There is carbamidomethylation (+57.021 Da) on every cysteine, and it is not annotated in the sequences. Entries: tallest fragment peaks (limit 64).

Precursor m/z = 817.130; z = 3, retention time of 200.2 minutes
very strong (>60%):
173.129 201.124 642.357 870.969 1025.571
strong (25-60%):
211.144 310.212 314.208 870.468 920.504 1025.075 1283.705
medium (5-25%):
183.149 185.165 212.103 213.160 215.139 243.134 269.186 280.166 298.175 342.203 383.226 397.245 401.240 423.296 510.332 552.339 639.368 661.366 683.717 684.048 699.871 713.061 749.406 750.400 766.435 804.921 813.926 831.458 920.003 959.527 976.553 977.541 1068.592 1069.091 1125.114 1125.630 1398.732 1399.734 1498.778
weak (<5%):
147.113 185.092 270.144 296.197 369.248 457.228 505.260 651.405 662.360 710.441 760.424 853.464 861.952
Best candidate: SLLSPLVLEVDPNIQAVRTQEK (confidence 0.99)
Matched intensity: 88%
Taxon: Homo sapiens
Precursor neutral mass: 2448.368 Da
Order not shown by the fragments: S1-L2, P12-I14, Q15-A16, T19-E21
Peak assignments:
147.113	y1
173.129	a2
183.149	internal PL-CO
185.092	internal SP
185.165	internal LV-CO
201.124	b2
211.144	internal PL
212.103	internal PN
213.160	internal LV
215.139	internal LE-CO
243.134	internal LE
280.166	internal LSP-H2O
296.197	b3-H2O
298.175	internal LSP
310.212	internal PLV
314.208	b3
342.203	internal VLE
383.226	b4-H2O
397.245	internal SPLV
401.240	b4
423.296	internal PLVL
457.228	internal LEVD
505.260	y4
552.339	internal PLVLE
642.357	y11²⁺
651.405	internal PLVLEV
661.366	y5
699.871	y12²⁺
710.441	b7
749.406	y13²⁺
760.424	y6
804.921	y14-H2O²⁺
813.926	y14²⁺
861.952	y15-NH3²⁺
870.468	y15²⁺
870.969	y15²⁺+i
920.003	y16²⁺
920.504	y16²⁺+i
959.527	y8
976.553	y17²⁺
1025.075	y18²⁺
1025.571	y18²⁺+i
1068.592	y19²⁺
1069.091	y19²⁺+i
1283.705	y11
1398.732	y12
1399.734	y12+i

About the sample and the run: Sample from Homo sapiens. Recorded for this sample: method: Q Exactive, LC-MS/MS. Fragmentation by HCD.